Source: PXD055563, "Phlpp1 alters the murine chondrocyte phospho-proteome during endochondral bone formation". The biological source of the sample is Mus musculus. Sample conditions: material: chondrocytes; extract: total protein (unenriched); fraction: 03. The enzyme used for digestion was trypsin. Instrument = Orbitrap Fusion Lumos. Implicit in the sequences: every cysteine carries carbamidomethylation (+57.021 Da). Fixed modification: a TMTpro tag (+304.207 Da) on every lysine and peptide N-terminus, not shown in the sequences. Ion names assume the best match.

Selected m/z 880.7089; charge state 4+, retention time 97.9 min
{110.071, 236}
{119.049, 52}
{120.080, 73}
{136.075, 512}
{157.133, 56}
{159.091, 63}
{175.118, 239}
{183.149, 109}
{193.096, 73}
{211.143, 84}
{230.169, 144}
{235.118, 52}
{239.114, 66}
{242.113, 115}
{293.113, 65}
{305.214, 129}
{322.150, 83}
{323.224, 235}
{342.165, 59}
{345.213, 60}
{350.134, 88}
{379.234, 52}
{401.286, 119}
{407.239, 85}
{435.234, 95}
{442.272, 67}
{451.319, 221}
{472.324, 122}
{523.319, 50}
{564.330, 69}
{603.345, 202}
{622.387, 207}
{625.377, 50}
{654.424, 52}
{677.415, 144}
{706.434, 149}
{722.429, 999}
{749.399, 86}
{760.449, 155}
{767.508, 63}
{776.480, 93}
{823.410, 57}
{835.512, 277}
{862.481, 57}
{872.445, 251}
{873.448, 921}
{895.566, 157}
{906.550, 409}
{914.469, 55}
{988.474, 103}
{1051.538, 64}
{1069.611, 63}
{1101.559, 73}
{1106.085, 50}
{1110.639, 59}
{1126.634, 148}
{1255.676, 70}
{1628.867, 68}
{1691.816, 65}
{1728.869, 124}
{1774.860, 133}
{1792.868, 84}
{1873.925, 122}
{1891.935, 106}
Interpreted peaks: 722.429 [y6], 136.075 [imm. Y], 906.550 [y8], 835.512 [y7], 175.118 [y1], 110.071 [imm. H], 1126.634 [y10], 677.415 [b4], 1774.860 [b15-H2O], 305.214 [whole tag], 1728.869 [b15-CH4SO], 1873.925 [b16-H2O], 472.324 [y4], 401.286 [y3], 183.149 [int. PI-CO], 1891.935 [b16], 435.234 [int. HTVP], 776.480 [b5], 350.134 [int. YEG], 1792.868 [b15], 211.143 [int. PI], 322.150 [int. PH(ox)A], 1255.676 [y11], 564.330 [b3], 1628.867 [y14], 239.114 [int. TH], 1691.816 [b14], 293.113 [int. YE], 1051.538 [b18++], 1069.611 [y9], 625.377 [y5]
Suggested sequence: TTGIVM(ox)DSGDGVTHTVPIYEGYALPH(ox)AILR
Posterior probability: 70%
Lower-ranked matches: TTGIVMDSGDGVTH(ox)TVPIYEGYALPH(ox)AILR (15%)
The fragments leave the site open.
Neutral mass: 3518.806 Da